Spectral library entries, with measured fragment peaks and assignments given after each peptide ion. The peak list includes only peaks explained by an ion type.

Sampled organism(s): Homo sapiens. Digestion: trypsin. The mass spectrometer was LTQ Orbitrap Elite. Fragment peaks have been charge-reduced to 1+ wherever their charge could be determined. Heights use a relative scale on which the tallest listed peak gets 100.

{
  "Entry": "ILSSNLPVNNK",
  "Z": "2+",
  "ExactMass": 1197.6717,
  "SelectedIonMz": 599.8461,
  "ms2": [[129.103, 11, "y1-H2O+"], [199.180, 84, "a2+"], [227.175, 41, "b2+"], [261.156, 5, "y2+"], [314.209, 8, "b3+"], [375.201, 13, "y3+"], [402.198, 7, "internal-LSSN"], [498.261, 6, "b5-NH3+"], [515.280, 8, "b5+"], [554.291, 9, "y5-NH3+"], [571.321, 83, "y5+"], [628.377, 8, "b6+"], [684.407, 18, "y6+"], [798.439, 9, "y7+"], [885.479, 21, "y8+"], [955.496, 9, "y9-NH3+"], [972.510, 100, "y9+"], [1085.608, 8, "y10+"]]
}
Posterior probability: 99%

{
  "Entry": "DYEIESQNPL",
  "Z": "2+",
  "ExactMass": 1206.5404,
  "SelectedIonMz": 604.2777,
  "ms2": [[136.076, 13, "imm(Y)"], [216.098, 8, "internal-SQ"], [229.155, 90, "y2+"], [243.134, 6, "internal-EI"], [251.103, 100, "a2+"], [279.098, 36, "b2+"], [325.186, 3, "y3-H2O+"], [326.170, 6, "y3-NH3+"], [330.139, 4, "internal-SQN"], [343.199, 6, "y3+"], [408.140, 48, "b3+"], [459.185, 7, "internal-ESQN"], [521.225, 10, "b4+"], [650.262, 4, "b5+"], [979.401, 5, "b8+"]]
}
Posterior probability: 99%